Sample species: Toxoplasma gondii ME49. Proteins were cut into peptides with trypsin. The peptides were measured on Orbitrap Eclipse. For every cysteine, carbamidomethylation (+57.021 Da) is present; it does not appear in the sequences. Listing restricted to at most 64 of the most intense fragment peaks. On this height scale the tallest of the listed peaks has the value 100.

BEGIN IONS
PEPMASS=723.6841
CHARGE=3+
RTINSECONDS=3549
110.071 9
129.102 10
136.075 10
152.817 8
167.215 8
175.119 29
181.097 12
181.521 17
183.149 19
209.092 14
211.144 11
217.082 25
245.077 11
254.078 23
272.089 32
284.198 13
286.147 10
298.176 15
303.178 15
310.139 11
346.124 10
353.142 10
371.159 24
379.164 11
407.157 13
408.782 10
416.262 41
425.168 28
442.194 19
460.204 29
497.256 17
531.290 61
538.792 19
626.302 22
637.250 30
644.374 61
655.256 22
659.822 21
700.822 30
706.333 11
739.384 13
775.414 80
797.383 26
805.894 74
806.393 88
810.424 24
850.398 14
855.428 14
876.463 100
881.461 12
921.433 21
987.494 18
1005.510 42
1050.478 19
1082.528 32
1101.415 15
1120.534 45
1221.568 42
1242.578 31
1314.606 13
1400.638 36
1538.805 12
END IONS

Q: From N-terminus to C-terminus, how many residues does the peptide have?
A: The peptide is 21 residues long.

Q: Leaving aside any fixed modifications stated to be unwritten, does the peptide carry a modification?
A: No.

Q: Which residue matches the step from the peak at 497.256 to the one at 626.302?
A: Gap 129.046: glutamate (E), residue mass 129.043.

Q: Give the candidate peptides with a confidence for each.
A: DSSVAVPLSACSNAALEHANR (99%)

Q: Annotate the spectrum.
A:
110.071,H immonium
175.119,y1+
272.089,b3-H2O+
298.176,internal-PLS
371.159,b4-H2O+
442.194,b5-H2O+
460.204,b5+
497.256,y4+
626.302,y5+
700.822,y13++
739.384,y6+
797.383,y15-NH3++
805.894,y15++
806.393,y15++ isotope
810.424,y7+
855.428,y16++
881.461,y8+
1082.528,y10+
1242.578,y11+
1400.638,y13+

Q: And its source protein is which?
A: Protein kinase (TGME49_231070, S8F667), residues 468 to 488.

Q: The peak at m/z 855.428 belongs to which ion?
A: The ion y16++ gives the peak at m/z 855.428; it corresponds to the last 16 residues (VPLSACSNAALEHANR), charge 2+.

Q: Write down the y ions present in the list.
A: y1, y4, y5, y6, y7, y8, y10, y11, y13, y15 and y16.